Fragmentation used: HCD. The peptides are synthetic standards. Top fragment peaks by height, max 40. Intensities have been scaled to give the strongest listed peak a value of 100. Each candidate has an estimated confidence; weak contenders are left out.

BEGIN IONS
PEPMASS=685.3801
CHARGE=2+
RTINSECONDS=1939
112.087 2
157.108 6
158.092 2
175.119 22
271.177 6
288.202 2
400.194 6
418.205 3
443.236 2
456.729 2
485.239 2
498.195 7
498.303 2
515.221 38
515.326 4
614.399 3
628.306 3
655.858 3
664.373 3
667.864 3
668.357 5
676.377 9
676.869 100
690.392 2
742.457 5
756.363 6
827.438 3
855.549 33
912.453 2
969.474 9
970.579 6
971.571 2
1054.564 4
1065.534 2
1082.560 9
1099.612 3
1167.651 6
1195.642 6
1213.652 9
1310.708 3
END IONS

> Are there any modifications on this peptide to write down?
No.

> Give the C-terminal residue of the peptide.
R (arginine).

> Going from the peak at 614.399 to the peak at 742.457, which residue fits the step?
Observed difference: 128.058. Matching residue: glutamine (Q). Residue mass: 128.059.

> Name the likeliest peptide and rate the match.
RNEDIQVGGLIR
Confidence: 99%

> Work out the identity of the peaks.
- imm(R-NH3), 112.087
- y1-H2O, 157.108
- y1-NH3, 158.092
- y1, 175.119
- y2-NH3, 271.177
- y2, 288.202
- b3, 400.194
- b8++, 456.729
- b9++, 485.239
- b4-NH3, 498.195
- y5-NH3, 498.303
- b4, 515.221
- y5, 515.326
- y6, 614.399
- b5, 628.306
- precursor-H2O++, 676.377
- precursor-NH3++, 676.869
- y7, 742.457
- b6, 756.363
- y8, 855.549
- b8, 912.453
- b9, 969.474
- a10, 1054.564
- b10-NH3, 1065.534
- b10, 1082.560
- y10, 1099.612
- a11, 1167.651
- b11, 1195.642
- y11, 1213.652

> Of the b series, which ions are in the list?
b3, b4, b5, b6, b8, b9, b10 and b11.

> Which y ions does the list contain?
y1, y2, y5, y6, y7, y8, y10 and y11.

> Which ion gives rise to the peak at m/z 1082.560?
Peak m/z 1082.560 -> b10: the first 10 residues (RNEDIQVGGL), charge 1+.

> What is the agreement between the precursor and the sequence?
From the calculated m/z, 685.3810, an error of -1.3 ppm follows.